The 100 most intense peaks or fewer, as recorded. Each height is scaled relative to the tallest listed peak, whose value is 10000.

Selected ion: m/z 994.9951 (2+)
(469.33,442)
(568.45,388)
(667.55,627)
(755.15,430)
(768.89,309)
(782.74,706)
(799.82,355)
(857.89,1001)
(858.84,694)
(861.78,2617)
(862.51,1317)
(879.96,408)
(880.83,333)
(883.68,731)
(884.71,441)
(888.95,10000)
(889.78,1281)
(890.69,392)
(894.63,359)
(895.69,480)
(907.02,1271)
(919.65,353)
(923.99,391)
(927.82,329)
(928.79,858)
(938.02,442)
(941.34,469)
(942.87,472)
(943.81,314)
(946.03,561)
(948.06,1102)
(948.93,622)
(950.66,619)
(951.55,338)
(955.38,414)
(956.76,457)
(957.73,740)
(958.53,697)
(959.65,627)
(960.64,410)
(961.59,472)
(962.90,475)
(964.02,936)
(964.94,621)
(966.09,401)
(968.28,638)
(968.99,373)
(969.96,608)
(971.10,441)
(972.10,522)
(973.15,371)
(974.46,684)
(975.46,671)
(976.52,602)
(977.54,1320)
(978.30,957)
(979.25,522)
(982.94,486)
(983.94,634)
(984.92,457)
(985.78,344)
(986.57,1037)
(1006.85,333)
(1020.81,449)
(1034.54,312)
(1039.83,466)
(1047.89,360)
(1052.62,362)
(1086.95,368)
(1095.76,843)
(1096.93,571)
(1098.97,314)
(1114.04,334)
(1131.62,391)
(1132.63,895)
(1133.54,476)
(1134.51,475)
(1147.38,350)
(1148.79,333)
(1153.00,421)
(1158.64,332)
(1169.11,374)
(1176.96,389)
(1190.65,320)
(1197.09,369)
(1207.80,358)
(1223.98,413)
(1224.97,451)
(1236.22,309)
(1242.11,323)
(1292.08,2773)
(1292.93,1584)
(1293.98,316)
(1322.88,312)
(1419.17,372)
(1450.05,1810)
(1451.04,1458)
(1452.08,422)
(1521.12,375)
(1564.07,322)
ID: VNPDNPEQVITDVVYMR
Estimated confidence: 0.60
Precursor neutral mass: 1987.976 Da
Labelled peaks: 469.33 y3, 568.45 y4, 667.55 y5, 883.68 y7, 1095.76 y9, 1223.98 y10, 1450.05 y12, 1564.07 y13, 894.63 b8, 1207.80 b11, 1322.88 b12, 1521.12 b14, 884.71 y7 isotope, 1096.93 y9 isotope, 1451.04 y12 isotope

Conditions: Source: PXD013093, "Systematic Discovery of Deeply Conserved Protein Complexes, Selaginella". In terms of species, the sample is from Selaginella moellendorffii. Sample conditions: run type: fraction series; material: green tissue; extract: native protein extract, size exclusion chromatography; fraction: SEC fraction 26. The digesting enzyme was trypsin. Instrument | Orbitrap Fusion Lumos. Fragments were measured at unit resolution, so match them within 0.5 m/z.